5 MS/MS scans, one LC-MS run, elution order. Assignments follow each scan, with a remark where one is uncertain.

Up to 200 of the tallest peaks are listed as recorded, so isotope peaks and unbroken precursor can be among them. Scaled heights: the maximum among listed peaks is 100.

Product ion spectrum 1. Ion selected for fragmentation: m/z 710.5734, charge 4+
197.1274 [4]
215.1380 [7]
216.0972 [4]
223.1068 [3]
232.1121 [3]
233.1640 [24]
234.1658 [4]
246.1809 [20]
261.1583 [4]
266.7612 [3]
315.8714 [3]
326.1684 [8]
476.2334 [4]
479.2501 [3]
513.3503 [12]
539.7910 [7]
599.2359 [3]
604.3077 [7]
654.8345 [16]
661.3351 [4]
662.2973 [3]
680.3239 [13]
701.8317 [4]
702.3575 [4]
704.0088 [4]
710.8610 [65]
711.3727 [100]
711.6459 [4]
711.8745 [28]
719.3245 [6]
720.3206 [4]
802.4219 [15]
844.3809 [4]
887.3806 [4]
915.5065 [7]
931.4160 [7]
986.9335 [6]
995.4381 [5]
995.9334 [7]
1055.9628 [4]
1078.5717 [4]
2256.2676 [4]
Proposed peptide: LFSQC[Carbamidomethyl]TIESSDSSNLEHNKAN[Deamidated]DDVK (confidence 0.85)
Assigned peaks: 233.16 a2; 234.17 a2 isotope; 246.18 y2; 261.16 b2; 476.23 y4; 662.30 y6; 719.32 b6-H2O; 995.44 y18^2+; 995.93 y18^2+ isotope

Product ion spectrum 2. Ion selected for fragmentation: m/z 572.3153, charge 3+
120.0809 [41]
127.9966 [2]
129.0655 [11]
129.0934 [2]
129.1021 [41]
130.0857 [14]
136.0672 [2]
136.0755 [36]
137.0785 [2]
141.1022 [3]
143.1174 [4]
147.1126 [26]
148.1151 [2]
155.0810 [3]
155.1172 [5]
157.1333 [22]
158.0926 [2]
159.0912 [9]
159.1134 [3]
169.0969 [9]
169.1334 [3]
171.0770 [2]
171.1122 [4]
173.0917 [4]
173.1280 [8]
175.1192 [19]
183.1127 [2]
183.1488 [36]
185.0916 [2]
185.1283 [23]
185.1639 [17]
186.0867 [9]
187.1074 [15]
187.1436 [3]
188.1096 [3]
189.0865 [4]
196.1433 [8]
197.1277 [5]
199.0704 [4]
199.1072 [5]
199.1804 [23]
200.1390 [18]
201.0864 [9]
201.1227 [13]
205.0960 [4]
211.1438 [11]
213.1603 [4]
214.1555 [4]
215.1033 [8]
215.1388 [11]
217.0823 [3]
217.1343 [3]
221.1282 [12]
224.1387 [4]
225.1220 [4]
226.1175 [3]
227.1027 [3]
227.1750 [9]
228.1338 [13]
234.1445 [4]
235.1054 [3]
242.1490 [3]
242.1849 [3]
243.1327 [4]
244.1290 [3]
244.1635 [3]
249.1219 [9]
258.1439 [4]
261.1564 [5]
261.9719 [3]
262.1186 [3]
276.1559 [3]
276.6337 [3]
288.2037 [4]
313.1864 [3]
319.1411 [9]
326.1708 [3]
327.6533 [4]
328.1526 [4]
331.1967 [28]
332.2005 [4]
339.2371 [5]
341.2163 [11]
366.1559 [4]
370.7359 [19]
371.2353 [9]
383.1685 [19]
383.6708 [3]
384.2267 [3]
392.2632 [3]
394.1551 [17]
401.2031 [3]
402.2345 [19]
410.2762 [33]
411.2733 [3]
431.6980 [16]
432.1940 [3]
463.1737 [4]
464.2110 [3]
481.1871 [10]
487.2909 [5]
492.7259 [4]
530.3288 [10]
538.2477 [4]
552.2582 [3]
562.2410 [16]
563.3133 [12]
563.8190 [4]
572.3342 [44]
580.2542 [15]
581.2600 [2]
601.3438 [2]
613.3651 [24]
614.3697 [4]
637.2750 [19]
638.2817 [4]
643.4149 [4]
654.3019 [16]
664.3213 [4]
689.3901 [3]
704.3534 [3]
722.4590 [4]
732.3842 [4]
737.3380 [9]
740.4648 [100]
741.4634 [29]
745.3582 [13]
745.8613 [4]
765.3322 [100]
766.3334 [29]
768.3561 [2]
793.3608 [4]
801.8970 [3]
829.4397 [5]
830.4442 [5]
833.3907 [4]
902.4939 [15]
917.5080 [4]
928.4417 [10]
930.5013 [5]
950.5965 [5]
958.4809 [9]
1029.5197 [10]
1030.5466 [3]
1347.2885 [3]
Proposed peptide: C[Pyro-carbamidomethyl]LHSVGQPLPLKAPSK (confidence 0.70)
Assigned peaks: 129.10 y1-H2O; 130.09 y1-NH3; 147.11 y1; 148.12 y1 isotope; 226.12 internal-SVG-H2O; 234.14 y2; 244.13 internal-SVG; 313.19 y3-H2O; 319.14 b6^2+; 331.20 y3; 332.20 y3 isotope; 339.24 internal-PLK; 366.16 a3; 370.74 y7^2+; 371.24 y7^2+ isotope; 383.17 b7^2+; 383.67 b7^2+ isotope; 384.23 y4-H2O; 394.16 b3; 402.23 y4; 410.28 internal-PLKA; 431.70 b8^2+; 463.17 b4-H2O; 481.19 b4; 530.33 y5; 552.26 a5; 562.24 b5-H2O; 580.25 b5; 581.26 b5 isotope; 637.28 b6; 638.28 b6 isotope; 643.41 y6; 722.46 y7-H2O; 737.34 a7; 740.46 y7; 741.46 y7 isotope; 765.33 b7; 766.33 b7 isotope; 950.60 y9

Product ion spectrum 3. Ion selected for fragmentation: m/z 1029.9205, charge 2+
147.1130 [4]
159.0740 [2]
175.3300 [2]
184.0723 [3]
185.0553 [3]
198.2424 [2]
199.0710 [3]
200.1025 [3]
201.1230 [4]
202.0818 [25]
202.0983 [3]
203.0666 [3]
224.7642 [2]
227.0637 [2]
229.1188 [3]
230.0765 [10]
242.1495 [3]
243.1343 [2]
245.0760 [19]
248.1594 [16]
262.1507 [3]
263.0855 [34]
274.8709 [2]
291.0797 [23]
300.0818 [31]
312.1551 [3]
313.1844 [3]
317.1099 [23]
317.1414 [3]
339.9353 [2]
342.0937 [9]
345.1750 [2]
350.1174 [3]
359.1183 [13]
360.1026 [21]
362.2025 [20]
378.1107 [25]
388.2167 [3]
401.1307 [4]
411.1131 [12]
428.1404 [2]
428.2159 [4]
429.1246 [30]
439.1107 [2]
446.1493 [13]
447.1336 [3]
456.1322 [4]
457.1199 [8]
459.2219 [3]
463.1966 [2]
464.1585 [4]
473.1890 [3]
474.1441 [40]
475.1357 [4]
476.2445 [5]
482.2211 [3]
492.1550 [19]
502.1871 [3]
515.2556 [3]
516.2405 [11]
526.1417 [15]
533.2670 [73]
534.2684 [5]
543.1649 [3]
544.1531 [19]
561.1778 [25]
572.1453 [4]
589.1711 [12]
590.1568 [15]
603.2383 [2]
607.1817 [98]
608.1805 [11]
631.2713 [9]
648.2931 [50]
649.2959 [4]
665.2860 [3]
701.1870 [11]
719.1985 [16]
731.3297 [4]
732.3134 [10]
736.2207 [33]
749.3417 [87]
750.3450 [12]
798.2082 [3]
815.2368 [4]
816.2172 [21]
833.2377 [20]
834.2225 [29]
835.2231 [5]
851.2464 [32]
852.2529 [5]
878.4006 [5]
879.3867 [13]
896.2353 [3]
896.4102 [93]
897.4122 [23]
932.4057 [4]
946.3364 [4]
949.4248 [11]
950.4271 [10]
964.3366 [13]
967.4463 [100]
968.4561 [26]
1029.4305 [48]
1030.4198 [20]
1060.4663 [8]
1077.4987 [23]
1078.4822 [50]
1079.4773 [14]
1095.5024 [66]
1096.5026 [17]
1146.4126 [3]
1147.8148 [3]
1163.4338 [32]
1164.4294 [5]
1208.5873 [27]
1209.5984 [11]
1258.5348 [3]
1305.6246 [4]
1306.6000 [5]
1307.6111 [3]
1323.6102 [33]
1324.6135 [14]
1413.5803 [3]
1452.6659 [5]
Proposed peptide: C[Pyro-carbamidomethyl]FSNDEDIQAFTDGNNTK (confidence 0.75)
Assigned peaks: 147.11 y1; 184.07 internal-SN-H2O; 200.10 internal-QA; 201.12 internal-DI-CO; 202.08 internal-SN; 227.06 internal-DE-H2O; 229.12 internal-DI; 230.08 internal-ND; 242.15 internal-IQ; 245.08 internal-DE; 248.16 y2; 263.09 a2; 291.08 b2; 313.18 internal-IQA; 317.11 internal-SND; 345.18 y3-NH3; 350.12 a3; 359.12 internal-NDE; 360.10 b3-H2O; 362.20 y3; 378.11 b3; 428.22 internal-DIQA; 446.15 internal-SNDE; 459.22 y4-NH3; 464.16 a4; 473.19 internal-DEDI; 474.14 b4-H2O; 476.24 y4; 492.16 b4; 515.26 y5-H2O; 516.24 y5-NH3; 533.27 y5; 534.27 y5 isotope; 589.17 b5-H2O; 590.16 b5-NH3; 607.18 b5; 608.18 b5 isotope; 631.27 y6-NH3; 648.29 y6; 649.30 y6 isotope; 719.20 b6-NH3; 731.33 y7-H2O; 732.31 y7-NH3; 736.22 b6; 749.34 y7; 750.35 y7 isotope; 833.24 b7-H2O; 834.22 b7-NH3; 835.22 b7-NH3 isotope; 851.25 b7; 852.25 b7 isotope; 878.40 y8-H2O; 879.39 y8-NH3; 896.41 y8; 897.41 y8 isotope; 949.42 y9-H2O; 950.43 y9-H2O isotope; 964.34 b8; 967.45 y9; 968.46 y9 isotope; 1077.50 y10-H2O; 1078.48 y10-NH3; 1079.48 y10-NH3 isotope; 1095.50 y10; 1096.50 y10 isotope; 1146.41 b10-NH3; 1163.43 b10; 1164.43 b10 isotope; 1208.59 y11; 1209.60 y11 isotope; 1306.60 y12-NH3; 1307.61 y12-NH3 isotope; 1323.61 y12; 1324.61 y12 isotope; 1452.67 y13

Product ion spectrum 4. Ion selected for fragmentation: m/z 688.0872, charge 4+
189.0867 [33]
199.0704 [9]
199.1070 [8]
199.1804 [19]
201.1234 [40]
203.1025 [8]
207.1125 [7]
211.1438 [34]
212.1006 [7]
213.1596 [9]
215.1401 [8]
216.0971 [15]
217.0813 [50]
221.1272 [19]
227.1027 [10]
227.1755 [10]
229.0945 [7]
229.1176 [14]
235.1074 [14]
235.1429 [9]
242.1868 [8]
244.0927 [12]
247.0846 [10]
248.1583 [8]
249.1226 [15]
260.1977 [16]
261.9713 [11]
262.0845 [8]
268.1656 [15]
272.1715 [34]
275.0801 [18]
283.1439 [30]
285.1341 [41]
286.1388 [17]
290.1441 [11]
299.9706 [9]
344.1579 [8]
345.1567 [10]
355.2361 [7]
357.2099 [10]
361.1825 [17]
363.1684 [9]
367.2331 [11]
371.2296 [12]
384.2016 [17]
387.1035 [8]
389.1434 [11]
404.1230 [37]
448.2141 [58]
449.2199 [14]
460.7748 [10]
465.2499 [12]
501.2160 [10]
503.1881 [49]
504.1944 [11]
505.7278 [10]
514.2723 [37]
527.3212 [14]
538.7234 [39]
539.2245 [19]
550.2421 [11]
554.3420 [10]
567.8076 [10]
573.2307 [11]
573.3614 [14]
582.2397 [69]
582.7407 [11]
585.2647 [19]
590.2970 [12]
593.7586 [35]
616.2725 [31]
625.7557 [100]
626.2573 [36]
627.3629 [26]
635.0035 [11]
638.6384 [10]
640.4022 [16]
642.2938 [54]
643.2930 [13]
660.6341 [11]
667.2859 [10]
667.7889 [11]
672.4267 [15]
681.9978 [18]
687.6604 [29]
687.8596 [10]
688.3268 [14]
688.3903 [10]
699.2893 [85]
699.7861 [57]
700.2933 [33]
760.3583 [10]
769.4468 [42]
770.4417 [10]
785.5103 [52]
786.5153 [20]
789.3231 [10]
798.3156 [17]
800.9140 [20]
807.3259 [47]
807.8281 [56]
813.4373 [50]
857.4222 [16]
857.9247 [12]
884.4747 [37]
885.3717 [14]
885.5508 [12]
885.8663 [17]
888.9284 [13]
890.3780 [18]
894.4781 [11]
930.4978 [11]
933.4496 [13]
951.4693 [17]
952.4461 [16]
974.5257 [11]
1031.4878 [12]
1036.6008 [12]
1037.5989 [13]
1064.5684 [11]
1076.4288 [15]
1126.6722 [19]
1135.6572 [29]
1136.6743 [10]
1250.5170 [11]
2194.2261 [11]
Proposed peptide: LKDIGLEPLGVSEFSSGETM[Oxidation]GHSADR as its M+1 isotope (confidence 0.99)
Assigned peaks: 216.10 y4-NH3^2+; 242.19 b2; 268.17 internal-PLG; 286.14 internal-DIG; 290.14 y2; 344.16 y3-NH3; 357.21 b3; 361.18 y3; 367.23 internal-PLGV; 448.21 y4; 449.22 y4 isotope; 501.22 y9-H2O^2+; 527.32 b5; 538.72 y10^2+; 539.22 y10^2+ isotope; 550.24 y11-CH4SO^2+; 573.23 y11-H2O^2+; 582.24 y11^2+; 582.74 y11^2+ isotope; 585.26 y5; 593.76 y12-CH4SO^2+; 625.76 y12^2+; 626.26 y12^2+ isotope; 640.40 b6; 642.29 y6; 643.29 y6 isotope; 660.63 y19^3+; 667.29 y13-CH4SO^2+; 667.79 y13-CH4SO^2+ isotope; 699.29 y13^2+; 699.79 y13^2+ isotope; 700.29 y13^2+ 2nd isotope; 760.36 y22^3+; 769.45 b7; 789.32 y7; 798.32 y15-H2O^2+; 807.33 y15^2+; 807.83 y15^2+ isotope; 885.37 y17^2+; 885.87 y17^2+ isotope; 890.38 y8; 1036.60 b10; 1037.60 b10 isotope; 1076.43 y10; 1135.66 b11; 1250.52 y12

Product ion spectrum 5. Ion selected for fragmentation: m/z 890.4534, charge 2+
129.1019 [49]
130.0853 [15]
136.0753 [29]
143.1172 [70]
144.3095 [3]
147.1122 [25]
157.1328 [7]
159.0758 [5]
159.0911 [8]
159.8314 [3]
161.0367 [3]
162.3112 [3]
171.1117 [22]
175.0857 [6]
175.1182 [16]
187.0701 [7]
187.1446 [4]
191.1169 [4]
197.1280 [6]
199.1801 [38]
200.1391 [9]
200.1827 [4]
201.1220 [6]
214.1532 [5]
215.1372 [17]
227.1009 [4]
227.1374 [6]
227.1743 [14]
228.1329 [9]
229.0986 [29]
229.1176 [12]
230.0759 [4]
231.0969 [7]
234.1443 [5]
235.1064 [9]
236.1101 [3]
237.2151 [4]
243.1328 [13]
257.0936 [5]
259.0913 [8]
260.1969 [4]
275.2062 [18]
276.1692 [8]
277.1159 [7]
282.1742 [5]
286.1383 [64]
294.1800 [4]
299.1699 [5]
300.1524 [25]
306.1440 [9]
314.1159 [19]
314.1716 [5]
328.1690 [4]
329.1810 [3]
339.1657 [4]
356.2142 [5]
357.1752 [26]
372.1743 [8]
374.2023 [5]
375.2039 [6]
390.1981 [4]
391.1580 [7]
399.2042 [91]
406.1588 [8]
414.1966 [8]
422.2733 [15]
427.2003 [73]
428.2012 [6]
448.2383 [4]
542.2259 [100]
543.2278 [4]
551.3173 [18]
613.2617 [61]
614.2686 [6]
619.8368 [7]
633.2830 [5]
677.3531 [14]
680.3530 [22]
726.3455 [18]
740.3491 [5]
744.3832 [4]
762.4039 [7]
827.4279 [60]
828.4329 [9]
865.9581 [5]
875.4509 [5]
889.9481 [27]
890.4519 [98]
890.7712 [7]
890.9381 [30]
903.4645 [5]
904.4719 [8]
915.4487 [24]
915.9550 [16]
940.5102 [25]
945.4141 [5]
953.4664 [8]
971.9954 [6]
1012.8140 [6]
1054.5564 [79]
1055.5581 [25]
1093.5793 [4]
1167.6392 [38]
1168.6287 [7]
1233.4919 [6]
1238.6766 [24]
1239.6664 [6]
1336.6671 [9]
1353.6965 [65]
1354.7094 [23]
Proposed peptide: C[Pyro-carbamidomethyl]IGIDAINIFEEFKK (confidence 0.75)
Assigned peaks: 129.10 y1-H2O; 130.09 y1-NH3; 143.12 internal-IG-CO; 147.11 y1; 159.08 internal-DA-CO; 171.11 internal-IG; 187.07 internal-DA; 200.14 internal-IN-CO; 201.12 internal-ID-CO; 228.13 internal-IN; 229.10 a2; 229.12 internal-ID; 231.10 internal-EE-CO; 257.09 b2; 259.09 internal-EE; 275.21 y2; 276.17 internal-FK; 277.12 internal-FE; 286.14 internal-GID; 299.17 internal-AIN; 300.15 internal-IDA; 314.12 b3; 357.18 internal-GIDA; 375.20 internal-NIF; 390.20 internal-IFE; 399.20 a4; 406.16 internal-FEE; 414.20 internal-DAIN; 422.27 y3; 427.20 b4; 428.20 b4 isotope; 542.23 b5; 543.23 b5 isotope; 551.32 y4; 613.26 b6; 614.27 b6 isotope; 619.84 y10^2+; 677.35 y11^2+; 680.35 y5; 726.35 b7; 762.40 y13^2+; 827.43 y6; 828.43 y6 isotope; 890.45 p^2+; 940.51 y7; 953.47 b9; 1054.56 y8; 1055.56 y8 isotope; 1167.64 y9; 1238.68 y10; 1336.67 y11-NH3; 1353.70 y11; 1354.71 y11 isotope

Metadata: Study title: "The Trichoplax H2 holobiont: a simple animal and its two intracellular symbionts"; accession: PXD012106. Sample from Trichoplax sp. H2. Experimental condition: material: whole animals. Digestion enzyme: trypsin. Acquisition: HCD on Q Exactive.